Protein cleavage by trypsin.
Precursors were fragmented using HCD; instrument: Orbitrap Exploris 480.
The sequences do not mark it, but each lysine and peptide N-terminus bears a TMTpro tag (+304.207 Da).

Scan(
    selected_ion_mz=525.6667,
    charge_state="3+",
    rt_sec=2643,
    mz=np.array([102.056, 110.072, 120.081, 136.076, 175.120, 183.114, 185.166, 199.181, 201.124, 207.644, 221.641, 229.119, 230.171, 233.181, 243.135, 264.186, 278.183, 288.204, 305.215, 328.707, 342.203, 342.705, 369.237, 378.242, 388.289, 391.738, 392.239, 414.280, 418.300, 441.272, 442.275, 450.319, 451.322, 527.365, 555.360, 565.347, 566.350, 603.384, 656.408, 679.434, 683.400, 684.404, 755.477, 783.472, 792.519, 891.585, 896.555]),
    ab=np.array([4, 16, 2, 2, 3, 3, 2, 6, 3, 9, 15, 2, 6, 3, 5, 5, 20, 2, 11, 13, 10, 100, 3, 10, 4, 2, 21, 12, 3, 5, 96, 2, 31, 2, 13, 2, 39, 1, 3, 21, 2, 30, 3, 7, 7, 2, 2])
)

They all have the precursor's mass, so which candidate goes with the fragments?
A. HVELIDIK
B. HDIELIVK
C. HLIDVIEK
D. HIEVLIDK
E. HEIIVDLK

Choice D (HIEVLIDK).

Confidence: firm
Fragment annotation: y(1) (451.322), y(2) (566.350), y(3) (679.434), y(4) (792.519), y(5) (891.585), b(1) (442.275), b(1)^2+ (221.641), b(2) (555.360), b(2)^2+ (278.183), b(3) (684.404), b(3)^2+ (342.705), b(4) (783.472), b(4)^2+ (392.239), b(5) (896.555), a(1) (414.280), a(2) (527.365), a(3) (656.408), a(4) (755.477), internal EV-CO (201.124), internal EV (229.119), internal IE (243.135), internal IEV (342.203), internal VLID (441.272), imm(E) (102.056), imm(H) (110.072), whole tag (305.215)